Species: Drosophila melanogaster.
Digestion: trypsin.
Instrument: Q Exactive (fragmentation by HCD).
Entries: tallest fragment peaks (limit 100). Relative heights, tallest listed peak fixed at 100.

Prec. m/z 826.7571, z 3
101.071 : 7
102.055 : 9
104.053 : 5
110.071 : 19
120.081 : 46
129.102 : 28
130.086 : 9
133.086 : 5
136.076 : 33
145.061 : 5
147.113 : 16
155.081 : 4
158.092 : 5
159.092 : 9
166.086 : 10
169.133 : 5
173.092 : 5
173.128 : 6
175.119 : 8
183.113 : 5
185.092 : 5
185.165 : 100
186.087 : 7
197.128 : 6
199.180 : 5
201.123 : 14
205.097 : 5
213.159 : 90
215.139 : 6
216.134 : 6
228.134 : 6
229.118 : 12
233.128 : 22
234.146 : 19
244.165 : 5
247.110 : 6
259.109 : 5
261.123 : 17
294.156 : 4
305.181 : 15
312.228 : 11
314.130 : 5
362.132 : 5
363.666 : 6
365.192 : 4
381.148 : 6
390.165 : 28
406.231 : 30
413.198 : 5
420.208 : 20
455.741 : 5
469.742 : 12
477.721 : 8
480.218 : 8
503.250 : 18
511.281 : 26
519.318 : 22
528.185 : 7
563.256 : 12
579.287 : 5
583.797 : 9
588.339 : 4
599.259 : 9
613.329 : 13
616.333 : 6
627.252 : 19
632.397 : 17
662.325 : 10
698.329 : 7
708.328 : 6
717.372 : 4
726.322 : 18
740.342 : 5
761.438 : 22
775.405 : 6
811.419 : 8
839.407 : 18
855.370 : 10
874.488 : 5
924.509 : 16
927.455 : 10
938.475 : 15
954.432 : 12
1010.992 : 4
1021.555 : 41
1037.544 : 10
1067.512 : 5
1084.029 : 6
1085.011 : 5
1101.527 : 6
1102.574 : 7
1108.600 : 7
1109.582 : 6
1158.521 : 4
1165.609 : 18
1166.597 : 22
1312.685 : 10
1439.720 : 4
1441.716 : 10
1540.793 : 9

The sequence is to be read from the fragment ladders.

The precursor's neutral mass is 2477.249 Da, given m/z 826.7571 and charge 3+.

Beginning at water plus a proton (19.018), read the y ions from the C-terminus:
y1 147.113: +128.095 = K
y2 234.146: +87.033 = S
y3 305.181: +71.035 = A
y4 406.231: +101.050 = T
y5 519.318: +113.087 = L/I
y6 632.397: +113.079 = L/I
y7 761.438: +129.041 = E
y8 924.509: +163.071 = Y
y9 1021.555: +97.046 = P
y11 1165.609: +144.054 = a gap that could be G + S
y12 1312.685: +147.076 = F
y13 1441.716: +129.031 = E
y14 1540.793: +99.077 = V
Remainder from the last y ion to MH+: 937.46 = residues left unassigned

With a proton (1.007) as the starting point, the b ladder from the N-terminus reads:
b2 213.159: +212.152 = a gap that could be L/I + V
b3 312.228: +99.069 = V
b? 839.407: +527.179 = residues left unassigned
b? 938.475: +99.068 = V
b? 1037.544: +99.069 = V
b? 1166.597: +129.053 = E

Together the steps give <212.152>V<527.179>VVEF<144.054>PYELLTASK, with each open stretch written as its mass. Leu and Ile weigh the same, so both are written L.

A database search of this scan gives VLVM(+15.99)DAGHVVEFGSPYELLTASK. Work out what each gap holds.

Gap 212.152 -> VL (212.152)
Gap 527.179 -> M(+15.99)DAGH (527.180)
Gap 144.054 -> GS (144.053)
The peptide's calculated mass is 2477.251 Da.

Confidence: confident
Fragment matches: a2 (185.17); b2 (213.16); imm. F (120.08); y9 (1021.56); imm. Y (136.08); y4 (406.23); PYE internal (390.17); y1-H2O (129.10); y9 2+ (511.28); y7 (761.44); y5 (519.32); PY-CO internal (233.13); b11 (1166.60); b8 2+ (420.21); y2 (234.15); imm. H (110.07); b8 (839.41); y11 (1165.61); PYEL internal (503.25); y6 (632.40); PY internal (261.12); y8 (924.51); y1 (147.11); y3 (305.18); b9 (938.48); VE-CO internal (201.12); VE internal (229.12); b9 2+ (469.74); b3 (312.23); y12 (1312.69); y13 (1441.72); b10 (1037.54); y14 (1540.79); y1-NH3 (130.09); imm. E (102.06); b11 2+ (583.80); y15-H2O 2+ (811.42); PYELL internal (616.33); DAGH internal (381.15); y2-H2O (216.13); LT internal (215.14); VM(+15.99) internal (247.11); LT-H2O internal (197.13); b8-CH4SO (775.41); y20 2+ (1084.03); FG internal (205.10); SP internal (185.09); GS internal (145.06); TA internal (173.09); imm. M (104.05); GHV internal (294.16); TA-H2O internal (155.08); AGHV internal (365.19)